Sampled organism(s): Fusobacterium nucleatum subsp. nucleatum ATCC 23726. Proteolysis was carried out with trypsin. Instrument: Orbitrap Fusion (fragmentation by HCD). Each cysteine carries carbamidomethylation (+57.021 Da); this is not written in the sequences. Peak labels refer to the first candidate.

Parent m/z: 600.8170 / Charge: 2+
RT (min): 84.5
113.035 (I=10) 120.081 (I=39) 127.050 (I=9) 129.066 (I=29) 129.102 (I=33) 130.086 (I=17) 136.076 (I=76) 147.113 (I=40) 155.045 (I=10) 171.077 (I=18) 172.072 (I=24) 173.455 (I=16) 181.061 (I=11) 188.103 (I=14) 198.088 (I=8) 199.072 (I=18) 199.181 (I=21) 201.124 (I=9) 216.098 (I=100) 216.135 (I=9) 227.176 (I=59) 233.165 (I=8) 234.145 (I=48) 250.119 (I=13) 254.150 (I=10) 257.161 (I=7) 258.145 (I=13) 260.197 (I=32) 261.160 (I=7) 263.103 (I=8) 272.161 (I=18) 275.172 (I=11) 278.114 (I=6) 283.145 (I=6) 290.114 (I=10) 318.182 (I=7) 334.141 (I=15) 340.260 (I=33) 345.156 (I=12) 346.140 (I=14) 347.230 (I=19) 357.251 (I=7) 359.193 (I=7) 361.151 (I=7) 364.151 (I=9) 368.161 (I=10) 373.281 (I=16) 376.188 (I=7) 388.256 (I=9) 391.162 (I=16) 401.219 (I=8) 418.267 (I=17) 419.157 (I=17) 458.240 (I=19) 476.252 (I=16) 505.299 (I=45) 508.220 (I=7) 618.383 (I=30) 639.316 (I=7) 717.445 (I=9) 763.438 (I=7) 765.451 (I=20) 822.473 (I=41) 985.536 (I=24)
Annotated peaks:
* 120.08 = imm F
* 129.10 = y1-H2O+
* 130.09 = y1-NH3+
* 136.08 = imm Y
* 147.11 = y1+
* 188.10 = a2+
* 198.09 = b2-H2O+
* 199.07 = b2-NH3+
* 201.12 = int IS
* 216.10 = b2+
* 216.14 = y2-H2O+
* 233.17 = int FI-CO
* 234.15 = y2+
* 250.12 = int NY-CO
* 254.15 = int ISA-H2O
* 261.16 = int FI
* 272.16 = int ISA
* 278.11 = int NY
* 318.18 = int GFI
* 347.23 = y3+
* 359.19 = int SAIS
* 361.15 = b3-H2O+
* 368.16 = int YGF
* 418.27 = y4+
* 419.16 = b4-NH3+
* 505.30 = y5+
* 618.38 = y6+
* 765.45 = y7+
* 822.47 = y8+
* 985.54 = y9+
Peptide matches: {"TNYGFISAISK": "almost certain, 99%"}
Formula: C55H85N13O17 | Theoretical neutral mass: 1199.6186 Da | Mass error: +0.7 ppm | Intensity explained: 59% | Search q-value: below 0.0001 | Neutral mass: 1199.619 Da | Order not shown by the fragments: T1-N2